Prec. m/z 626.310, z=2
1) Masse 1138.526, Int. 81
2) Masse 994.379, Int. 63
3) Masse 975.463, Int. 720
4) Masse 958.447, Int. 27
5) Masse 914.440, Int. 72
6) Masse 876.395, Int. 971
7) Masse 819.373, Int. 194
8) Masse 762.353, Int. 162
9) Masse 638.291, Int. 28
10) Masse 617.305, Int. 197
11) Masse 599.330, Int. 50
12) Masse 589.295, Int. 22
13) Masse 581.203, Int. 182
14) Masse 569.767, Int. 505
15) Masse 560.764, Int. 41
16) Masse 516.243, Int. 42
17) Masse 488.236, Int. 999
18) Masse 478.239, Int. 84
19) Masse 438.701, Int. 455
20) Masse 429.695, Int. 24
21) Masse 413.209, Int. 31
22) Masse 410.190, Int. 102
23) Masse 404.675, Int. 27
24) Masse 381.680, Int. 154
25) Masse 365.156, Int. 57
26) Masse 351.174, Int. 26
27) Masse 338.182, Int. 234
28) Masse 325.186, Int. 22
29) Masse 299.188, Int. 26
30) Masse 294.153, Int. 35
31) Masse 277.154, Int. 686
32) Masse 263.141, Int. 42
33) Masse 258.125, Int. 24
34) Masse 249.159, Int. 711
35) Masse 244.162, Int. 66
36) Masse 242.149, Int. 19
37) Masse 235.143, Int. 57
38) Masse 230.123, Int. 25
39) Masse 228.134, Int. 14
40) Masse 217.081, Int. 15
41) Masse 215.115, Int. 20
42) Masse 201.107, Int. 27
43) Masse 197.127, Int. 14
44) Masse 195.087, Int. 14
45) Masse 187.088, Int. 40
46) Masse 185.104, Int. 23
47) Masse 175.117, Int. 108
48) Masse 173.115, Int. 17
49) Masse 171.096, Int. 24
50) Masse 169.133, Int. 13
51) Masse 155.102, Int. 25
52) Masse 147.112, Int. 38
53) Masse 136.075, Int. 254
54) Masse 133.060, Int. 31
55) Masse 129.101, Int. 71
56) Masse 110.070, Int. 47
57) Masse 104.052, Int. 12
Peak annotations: 175.117 y1, 338.182 y2, 762.353 y6, 381.680 y6++, 819.373 y7, 410.190 y7++, 876.395 y8, 438.701 y8++, 975.463 y9, 488.236 y9++, 1138.526 y10, 569.767 y10++, 277.154 b2, 914.440 b9, 429.695 y8-H2O++, 560.764 y10-H2O++, 249.159 a2, 617.305 parent-H2O++, 195.087 internal GH, 110.070 imm H, 136.075 imm Y
Candidates, best first:
1. LYVGGHGTEYR - 99%
Mods: none
Monoisotopic mass: 1250.6044 Da
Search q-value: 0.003
Residues whose order the peaks leave open: H6-E9

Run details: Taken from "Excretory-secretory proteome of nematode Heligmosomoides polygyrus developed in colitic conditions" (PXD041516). The sample material stems from Heligmosomoides polygyrus bakeri. The protease used was trypsin. Tandem mass spectra were obtained on LTQ Orbitrap Elite.